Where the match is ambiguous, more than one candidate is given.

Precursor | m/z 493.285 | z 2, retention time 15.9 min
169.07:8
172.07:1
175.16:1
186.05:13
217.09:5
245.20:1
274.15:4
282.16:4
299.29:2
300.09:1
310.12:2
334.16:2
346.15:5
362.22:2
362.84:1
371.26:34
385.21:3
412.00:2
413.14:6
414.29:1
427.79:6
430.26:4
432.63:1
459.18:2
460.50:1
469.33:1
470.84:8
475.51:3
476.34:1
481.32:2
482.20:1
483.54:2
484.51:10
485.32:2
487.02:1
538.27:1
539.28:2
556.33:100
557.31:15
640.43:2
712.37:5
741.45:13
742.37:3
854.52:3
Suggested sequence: MLK[Carbamidomethyl]PIGNR - 0.90
Chemical formula: C42H76N14O11S
Calculated monoisotopic mass: 984.5539 Da
Backbone bonds with an ion: 5 of 7
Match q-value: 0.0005
Protein match: Co-chaperonin GroES (groES, A6QIM8)
Order taken from the database: P4-I5, G6-N7
Fragment annotation:
- 175.16: y1+
- 217.09: a2+
- 346.15: y3+
- 371.26: y6++
- 413.14: b3-NH3+
- 414.29: b3-NH3+ isotope
- 427.79: y7++
- 430.26: b3+
- 484.51: parent-H2O++
- 556.33: y5+
- 557.31: y5+ isotope
- 640.43: b5+
- 741.45: y6+
- 742.37: y6+ isotope
- 854.52: y7+

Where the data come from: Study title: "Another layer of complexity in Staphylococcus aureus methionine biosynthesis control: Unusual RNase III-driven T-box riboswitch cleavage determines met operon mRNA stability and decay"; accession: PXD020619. Sampled organism(s): Staphylococcus aureus subsp. aureus str. Newman. Sample conditions: strain: Newman; material: cells; medium: chemically defined medium without methionine; treatment: methionine addition after methionine deprivation; dose: 10 mM methionine; time: 240 min after methionine addition; method: Orbitrap Elite, label-free. Protease used: trypsin. How were the ions fragmented? By CID. Fragment m/z values are accurate only to about 0.5.